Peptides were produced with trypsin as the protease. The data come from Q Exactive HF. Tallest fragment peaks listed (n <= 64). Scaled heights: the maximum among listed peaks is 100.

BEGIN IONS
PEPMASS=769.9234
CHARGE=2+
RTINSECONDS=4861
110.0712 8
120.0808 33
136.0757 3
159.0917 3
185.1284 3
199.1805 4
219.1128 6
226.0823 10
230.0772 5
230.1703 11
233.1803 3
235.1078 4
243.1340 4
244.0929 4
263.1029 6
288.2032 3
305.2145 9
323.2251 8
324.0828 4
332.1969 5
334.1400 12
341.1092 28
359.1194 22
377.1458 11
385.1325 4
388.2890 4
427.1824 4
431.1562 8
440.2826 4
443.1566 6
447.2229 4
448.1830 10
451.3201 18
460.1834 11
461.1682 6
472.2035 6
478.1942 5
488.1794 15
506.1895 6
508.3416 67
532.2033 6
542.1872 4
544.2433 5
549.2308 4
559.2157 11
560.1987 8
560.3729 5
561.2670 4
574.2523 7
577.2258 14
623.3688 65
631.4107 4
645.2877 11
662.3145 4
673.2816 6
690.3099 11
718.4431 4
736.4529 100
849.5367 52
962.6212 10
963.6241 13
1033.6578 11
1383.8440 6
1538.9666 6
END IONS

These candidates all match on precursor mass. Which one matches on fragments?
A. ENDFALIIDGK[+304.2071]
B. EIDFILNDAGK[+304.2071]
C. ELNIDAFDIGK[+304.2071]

It's A: ENDFALIIDGK[+304.2071].

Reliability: very high, 99%
Fragment annotation: 120.0808 -> Imm-F, 185.1284 -> internal-AL, 219.1128 -> internal-FA, 226.0823 -> b2-18, 230.0772 -> internal-ND, 235.1078 -> internal-DF-28, 244.0929 -> b2, 263.1029 -> internal-DF, 305.2145 -> whole tag, 332.1969 -> internal-FAL, 334.1400 -> internal-DFA, 341.1092 -> b3-18, 359.1194 -> b3, 377.1458 -> internal-NDF, 447.2229 -> internal-DFAL, 448.1830 -> internal-NDFA, 451.3201 -> y1, 478.1942 -> a4, 488.1794 -> b4-18, 506.1895 -> b4, 508.3416 -> y2, 549.2308 -> a5, 559.2157 -> b5-18, 560.1987 -> b5-17, 577.2258 -> b5, 623.3688 -> y3, 662.3145 -> a6, 673.2816 -> b6-17, 690.3099 -> b6, 718.4431 -> y4-18, 736.4529 -> y4, 849.5367 -> y5, 962.6212 -> y6, 1033.6578 -> y7